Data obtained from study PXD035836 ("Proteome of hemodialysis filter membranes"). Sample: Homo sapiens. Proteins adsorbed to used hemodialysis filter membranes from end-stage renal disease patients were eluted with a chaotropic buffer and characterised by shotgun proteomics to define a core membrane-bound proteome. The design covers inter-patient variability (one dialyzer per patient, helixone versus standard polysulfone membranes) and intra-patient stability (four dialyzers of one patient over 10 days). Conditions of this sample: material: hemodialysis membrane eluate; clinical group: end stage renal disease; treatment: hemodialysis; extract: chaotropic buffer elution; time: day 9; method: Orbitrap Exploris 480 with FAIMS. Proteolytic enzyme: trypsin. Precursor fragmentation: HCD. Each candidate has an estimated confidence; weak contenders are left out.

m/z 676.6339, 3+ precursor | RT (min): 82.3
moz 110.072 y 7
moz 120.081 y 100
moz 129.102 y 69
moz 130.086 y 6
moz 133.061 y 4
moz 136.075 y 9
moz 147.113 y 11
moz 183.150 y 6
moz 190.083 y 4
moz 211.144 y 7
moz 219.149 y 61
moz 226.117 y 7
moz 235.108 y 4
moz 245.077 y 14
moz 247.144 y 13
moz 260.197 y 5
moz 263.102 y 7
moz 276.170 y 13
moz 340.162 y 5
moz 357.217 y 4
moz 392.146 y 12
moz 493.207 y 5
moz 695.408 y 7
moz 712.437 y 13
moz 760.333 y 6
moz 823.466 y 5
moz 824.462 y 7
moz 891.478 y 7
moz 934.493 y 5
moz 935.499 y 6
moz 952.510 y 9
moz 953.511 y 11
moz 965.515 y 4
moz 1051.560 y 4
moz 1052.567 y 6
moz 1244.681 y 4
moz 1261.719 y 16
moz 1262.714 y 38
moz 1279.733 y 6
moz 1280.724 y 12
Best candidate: SHLSGYDYVGFTNSYFGN, 0.60
Neutral mass: 2026.880 Da
Annotated peaks:
133.06,y1 +N
190.08,y2 +G
760.33,b7
110.07,imm(H)
120.08,imm(F)
136.08,imm(Y)